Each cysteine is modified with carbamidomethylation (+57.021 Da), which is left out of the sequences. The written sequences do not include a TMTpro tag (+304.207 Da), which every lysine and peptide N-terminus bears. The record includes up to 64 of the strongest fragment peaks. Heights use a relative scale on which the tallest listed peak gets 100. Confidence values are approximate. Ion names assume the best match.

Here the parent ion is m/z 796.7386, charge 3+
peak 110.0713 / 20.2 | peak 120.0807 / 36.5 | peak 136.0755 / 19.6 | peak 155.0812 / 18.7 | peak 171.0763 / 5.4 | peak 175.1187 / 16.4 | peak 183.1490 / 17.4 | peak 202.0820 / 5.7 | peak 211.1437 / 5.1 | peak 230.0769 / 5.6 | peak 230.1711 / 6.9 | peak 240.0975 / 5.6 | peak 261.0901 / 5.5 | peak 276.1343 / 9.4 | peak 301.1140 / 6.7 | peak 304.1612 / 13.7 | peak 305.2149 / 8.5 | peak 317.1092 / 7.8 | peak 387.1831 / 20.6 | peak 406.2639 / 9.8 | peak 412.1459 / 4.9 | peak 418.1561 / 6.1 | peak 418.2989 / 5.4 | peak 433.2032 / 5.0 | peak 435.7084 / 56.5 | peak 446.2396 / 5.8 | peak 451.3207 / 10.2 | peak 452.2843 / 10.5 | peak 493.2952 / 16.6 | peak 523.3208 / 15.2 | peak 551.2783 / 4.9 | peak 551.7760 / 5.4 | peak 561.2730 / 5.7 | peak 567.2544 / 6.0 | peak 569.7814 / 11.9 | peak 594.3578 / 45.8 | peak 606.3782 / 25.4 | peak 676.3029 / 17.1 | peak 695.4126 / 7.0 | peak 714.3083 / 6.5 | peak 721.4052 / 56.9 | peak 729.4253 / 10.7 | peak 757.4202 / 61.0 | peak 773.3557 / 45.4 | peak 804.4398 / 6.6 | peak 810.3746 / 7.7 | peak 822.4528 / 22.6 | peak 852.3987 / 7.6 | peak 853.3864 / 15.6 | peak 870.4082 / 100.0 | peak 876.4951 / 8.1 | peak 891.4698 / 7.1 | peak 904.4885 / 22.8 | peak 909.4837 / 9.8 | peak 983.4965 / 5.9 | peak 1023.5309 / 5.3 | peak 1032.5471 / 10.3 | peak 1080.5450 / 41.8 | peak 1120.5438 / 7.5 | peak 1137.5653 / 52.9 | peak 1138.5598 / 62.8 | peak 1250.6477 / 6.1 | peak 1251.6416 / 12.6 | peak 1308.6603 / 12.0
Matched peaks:
- y1, 175.1187
- y2, 304.1612
- y3, 433.2032
- y5, 676.3029
- y6, 773.3557
- y6++, 387.1831
- y7, 870.4082
- y7++, 435.7084
- y8, 983.4965
- y9, 1080.5450
- y10, 1137.5653
- y11, 1250.6477
- b1, 406.2639
- b2, 493.2952
- b3, 606.3782
- b4, 721.4052
- b5, 822.4528
- b6, 909.4837
- b7, 1023.5309
- b8, 1138.5598
- b9, 1251.6416
- b10, 1308.6603
- y7-H2O, 852.3987
- y7-NH3, 853.3864
- b5-H2O, 804.4398
- b6-H2O, 891.4698
- b8-H2O, 1120.5438
- int(GP), 155.0812
- int(PL-CO), 183.1490
- int(SN), 202.0820
- int(PL), 211.1437
- int(ND), 230.0769
- int(SND), 317.1092
- int(DTSN), 418.1561
- int(PPGWE), 567.2544
- cleaved tag, 305.2149
Candidate sequences: {"TSLDTSNDLGPLPPGWEER": "very strong, 99%"}
Mods: only the fixed ones; Molecular formula: C98[13C]7H163N25[15N]2O36; Calculated monoisotopic mass: 2387.1930 Da; Error: +0.4 ppm; Intensity explained: 66%; Bonds covered: 17 of 18; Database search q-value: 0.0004; Source protein: E3 ubiquitin-protein ligase NEDD4 (NEDD4, P46934); Location: 883-901; Organism: Homo sapiens; Measured neutral mass: 2387.194 Da

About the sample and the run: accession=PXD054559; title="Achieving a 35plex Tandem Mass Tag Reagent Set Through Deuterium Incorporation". Sample origin: Homo sapiens. Sample details: material: cells. The protease used was trypsin. Which fragmentation method? HCD.